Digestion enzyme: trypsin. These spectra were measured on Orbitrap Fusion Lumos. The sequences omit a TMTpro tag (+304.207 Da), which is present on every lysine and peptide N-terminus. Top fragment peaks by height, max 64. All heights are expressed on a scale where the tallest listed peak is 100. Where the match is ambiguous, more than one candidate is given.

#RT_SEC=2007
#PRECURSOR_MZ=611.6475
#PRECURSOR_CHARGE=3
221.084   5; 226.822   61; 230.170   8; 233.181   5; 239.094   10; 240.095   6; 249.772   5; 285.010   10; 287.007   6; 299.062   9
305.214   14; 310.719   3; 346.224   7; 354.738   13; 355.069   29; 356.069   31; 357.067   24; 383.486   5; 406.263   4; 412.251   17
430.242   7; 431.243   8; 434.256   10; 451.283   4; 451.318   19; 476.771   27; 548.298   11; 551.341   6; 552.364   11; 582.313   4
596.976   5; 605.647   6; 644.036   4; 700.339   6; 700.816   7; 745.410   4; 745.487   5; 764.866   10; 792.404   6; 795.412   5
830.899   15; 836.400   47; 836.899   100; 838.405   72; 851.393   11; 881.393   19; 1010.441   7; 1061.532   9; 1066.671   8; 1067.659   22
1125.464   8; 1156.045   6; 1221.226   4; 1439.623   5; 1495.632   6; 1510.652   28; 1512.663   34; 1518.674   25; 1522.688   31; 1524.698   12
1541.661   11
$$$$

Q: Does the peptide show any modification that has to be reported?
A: No reportable modification.

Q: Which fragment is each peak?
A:
305.214  whole tag
346.224  y3-17^2
354.738  y3^2
406.263  a1
412.251  y4^2
434.256  b1
451.318  y1
476.771  y5^2
548.298  b2
552.364  y2
605.647  p-18^3
700.339  y9^2
881.393  b5
1010.441  b6
1125.464  b7

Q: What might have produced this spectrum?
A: ENMSDEDRTK 99%

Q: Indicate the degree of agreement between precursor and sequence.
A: The m/z should be 611.6483 in theory, so the error is -1.3 ppm.